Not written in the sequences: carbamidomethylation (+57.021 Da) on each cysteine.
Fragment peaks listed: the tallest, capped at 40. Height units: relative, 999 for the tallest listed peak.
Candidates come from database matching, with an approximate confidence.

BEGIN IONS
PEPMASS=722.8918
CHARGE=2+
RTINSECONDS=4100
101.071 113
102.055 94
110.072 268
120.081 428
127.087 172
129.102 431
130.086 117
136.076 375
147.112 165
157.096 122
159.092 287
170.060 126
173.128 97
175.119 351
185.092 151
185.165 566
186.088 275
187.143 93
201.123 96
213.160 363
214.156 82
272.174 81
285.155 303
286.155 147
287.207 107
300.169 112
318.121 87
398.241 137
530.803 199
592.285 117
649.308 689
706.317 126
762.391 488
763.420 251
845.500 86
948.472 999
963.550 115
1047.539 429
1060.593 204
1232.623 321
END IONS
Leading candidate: LVGQVWLGGSICR 99%
Modifications: only the fixed ones; Mass error: +2.3 ppm; Matched intensity: 68%; Bond coverage: 7 of 12; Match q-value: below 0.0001; Precursor neutral mass: 1443.769 Da; Order not fixed by the main ion series: L1-V2, G3-Q4, G9-C12
Matched peaks: 175.119 is y1, 592.285 is y5, 649.308 is y6, 762.391 is y7, 948.472 is y8, 1047.539 is y9, 1232.623 is y11, 213.160 is b2, 398.241 is b4, 318.121 is y2-NH3, 185.165 is a2, 129.102 is internal VG-CO, 157.096 is internal VG, 173.128 is internal SI-CO, 186.088 is internal GQ, 201.123 is internal SI, 272.174 is internal WL-CO, 285.155 is internal VGQ, 286.155 is internal VW, 300.169 is internal WL, 101.071 is Q immonium, 159.092 is W immonium

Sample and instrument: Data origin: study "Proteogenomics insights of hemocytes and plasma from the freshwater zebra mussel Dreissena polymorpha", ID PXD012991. The sample under study is from Dreissena polymorpha. Digestion enzyme: trypsin. Acquisition was done on Q Exactive.